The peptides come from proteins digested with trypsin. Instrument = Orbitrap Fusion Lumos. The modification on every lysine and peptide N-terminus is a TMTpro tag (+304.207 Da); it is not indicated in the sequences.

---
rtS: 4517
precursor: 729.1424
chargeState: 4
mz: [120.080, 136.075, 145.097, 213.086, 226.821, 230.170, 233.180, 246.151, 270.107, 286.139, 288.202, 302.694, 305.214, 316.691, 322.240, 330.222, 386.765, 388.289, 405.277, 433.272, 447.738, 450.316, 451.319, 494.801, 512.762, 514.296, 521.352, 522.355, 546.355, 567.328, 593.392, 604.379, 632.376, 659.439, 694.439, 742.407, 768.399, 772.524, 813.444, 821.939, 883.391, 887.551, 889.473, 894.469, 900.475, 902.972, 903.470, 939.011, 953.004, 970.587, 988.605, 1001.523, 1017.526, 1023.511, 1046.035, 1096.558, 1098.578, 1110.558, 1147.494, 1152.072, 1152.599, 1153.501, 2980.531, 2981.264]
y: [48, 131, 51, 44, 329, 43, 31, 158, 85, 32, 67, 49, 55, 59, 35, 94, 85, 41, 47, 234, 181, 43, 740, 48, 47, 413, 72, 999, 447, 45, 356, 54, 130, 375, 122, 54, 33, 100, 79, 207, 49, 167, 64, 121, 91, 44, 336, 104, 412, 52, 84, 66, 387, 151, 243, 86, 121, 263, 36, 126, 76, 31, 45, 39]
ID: QILLDTYYGRDYVEGETAAK (confidence 99%)
Calculated mass: 2912.5417 Da | Error: -0.4 ppm | Intensity explained: 64% | Bond coverage: 15 of 19 | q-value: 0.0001 | Precursor neutral mass: 2912.540 Da
Fragment matches: y2 (522.355), y1 (451.319), b2 (546.355), b13(2+) (953.004), b14(2+) (1017.526), b3 (659.439), y3 (593.392), b12(2+) (903.470), b16(2+) (1110.558), b15(2+) (1046.035), b1 (433.272), b11(2+) (821.939), b5 (887.551), imm. Y (136.075), b17-H2O(2+) (1152.072), y4 (694.439), b12-H2O(2+) (894.469), b4 (772.524), b6 (988.605), tag ion (305.214), b6-H2O (970.587), a1 (405.277), internal VEG (286.139)